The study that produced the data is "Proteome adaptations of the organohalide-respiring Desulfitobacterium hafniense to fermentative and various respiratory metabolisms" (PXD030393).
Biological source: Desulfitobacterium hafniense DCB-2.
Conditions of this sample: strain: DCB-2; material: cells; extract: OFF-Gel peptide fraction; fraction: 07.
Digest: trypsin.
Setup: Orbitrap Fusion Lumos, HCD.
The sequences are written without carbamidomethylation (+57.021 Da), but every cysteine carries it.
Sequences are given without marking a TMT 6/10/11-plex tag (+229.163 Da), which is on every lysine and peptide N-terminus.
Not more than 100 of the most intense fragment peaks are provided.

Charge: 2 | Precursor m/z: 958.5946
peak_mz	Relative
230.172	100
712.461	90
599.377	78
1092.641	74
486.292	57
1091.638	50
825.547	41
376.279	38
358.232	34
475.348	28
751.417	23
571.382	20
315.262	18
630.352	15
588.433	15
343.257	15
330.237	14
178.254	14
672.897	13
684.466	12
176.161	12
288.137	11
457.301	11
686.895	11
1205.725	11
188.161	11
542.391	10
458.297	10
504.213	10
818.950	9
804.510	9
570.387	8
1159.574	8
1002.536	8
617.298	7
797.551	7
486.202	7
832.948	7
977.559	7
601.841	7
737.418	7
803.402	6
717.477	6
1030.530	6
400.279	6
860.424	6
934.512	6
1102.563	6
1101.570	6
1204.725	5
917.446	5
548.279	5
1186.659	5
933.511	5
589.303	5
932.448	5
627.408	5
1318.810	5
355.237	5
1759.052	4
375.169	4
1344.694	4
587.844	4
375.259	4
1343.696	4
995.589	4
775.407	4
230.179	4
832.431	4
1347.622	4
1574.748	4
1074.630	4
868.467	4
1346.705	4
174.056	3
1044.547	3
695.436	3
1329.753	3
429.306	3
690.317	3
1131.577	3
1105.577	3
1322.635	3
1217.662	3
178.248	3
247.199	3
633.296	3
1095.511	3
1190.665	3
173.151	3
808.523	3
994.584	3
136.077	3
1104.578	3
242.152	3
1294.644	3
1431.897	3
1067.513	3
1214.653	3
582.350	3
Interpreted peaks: y1 +K = 376.279, y2 +V = 475.348, y3 +I = 588.433, y4 +E = 717.477, y5 +S = 804.510, y6 +W[Trp->Kynurenin] = 994.584, y7 +P = 1091.638, y8 +I = 1204.725, b1 +Q = 358.232, b2 +Q = 486.292, b3 +L = 599.377, b4 +L = 712.461, b5 +I = 825.547, y6-NH3 = 977.559, b3-NH3 = 582.350, b4-NH3 = 695.436, b5-NH3 = 808.523, a1 = 330.237, a2 = 458.297, a3 = 571.382, a4 = 684.466, a5 = 797.551, int QL = 242.152, int PW[Trp->Kynurenin] = 288.137, int QLL = 355.237, int PW[Trp->Kynurenin]S = 375.169, int PW[Trp->Kynurenin]SE = 504.213, int PW[Trp->Kynurenin]SEI = 617.298, cleaved tag = 230.172
Candidate: QQLLIPW[Trp->Kynurenin]SEIVK [0.90]
Modified residues: oxidation to kynurenine on W7
Molecular formula: C84[13C]8H152N18[15N]2O23
Mass error: +10.3 ppm
Matched intensity: 57%
Organism: Desulfitobacterium hafniense
Order not fixed by the main ion series: none